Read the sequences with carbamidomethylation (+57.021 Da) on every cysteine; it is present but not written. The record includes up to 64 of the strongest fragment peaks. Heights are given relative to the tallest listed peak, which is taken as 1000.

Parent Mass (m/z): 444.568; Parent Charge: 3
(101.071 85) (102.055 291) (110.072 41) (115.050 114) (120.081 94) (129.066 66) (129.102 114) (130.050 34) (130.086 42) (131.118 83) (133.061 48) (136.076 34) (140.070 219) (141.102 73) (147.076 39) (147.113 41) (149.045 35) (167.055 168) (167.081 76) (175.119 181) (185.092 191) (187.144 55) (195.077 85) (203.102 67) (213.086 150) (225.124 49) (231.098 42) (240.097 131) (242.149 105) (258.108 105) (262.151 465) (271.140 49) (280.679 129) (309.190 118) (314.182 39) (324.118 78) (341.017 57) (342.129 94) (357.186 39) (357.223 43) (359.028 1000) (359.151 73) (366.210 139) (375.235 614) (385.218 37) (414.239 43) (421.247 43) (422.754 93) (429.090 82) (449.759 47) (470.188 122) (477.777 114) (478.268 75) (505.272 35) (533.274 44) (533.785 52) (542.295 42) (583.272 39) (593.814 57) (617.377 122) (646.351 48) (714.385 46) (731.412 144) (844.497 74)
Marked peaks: y1 +R 175.119 | y2 +S 262.151 | y3 +L 375.235 | y4 +K(gg) 617.377 | y4++ 309.190 | y5 +N 731.412 | y5++ 366.210 | y6 +L 844.497 | y6++ 422.754 | b2 +ET 231.098 | y3-H2O 357.223 | y5-NH3 714.385 | y6-NH3++ 414.239 | y7-H2O++ 477.777 | y7-NH3++ 478.268 | y8-H2O++ 542.295 | b2-H2O 213.086 | b3-H2O 342.129 | b4-H2O 470.188 | b5-H2O 583.272 | a1 102.055 | a2 203.102 | int(EQ-H2O) 240.097 | int(QL) 242.149 | int(EQ) 258.108 | int(NK(gg)) 357.186 | immonium Q 101.071
Proposed peptide: ETEQLNK(gg)LSR
Reliability: very high, 99%
Mods: a diglycine remnant of ubiquitin on K7 | Chemical formula: C54H94N18O21 | Calculated monoisotopic mass: 1330.6841 Da | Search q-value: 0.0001 | Protein's organism: Mus musculus | Neutral mass: 1330.682 Da | Stretches of unproven order: E1-T2, E3-Q4

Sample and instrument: Organism: Mus musculus. Experimental condition: material: macrophages; treatment: lipopolysaccharide; extract: K-ε-GG ubiquitin remnant peptide enrichment. The protein sample was treated with trypsin for digestion. Recorded with HCD fragmentation (instrument: Q Exactive).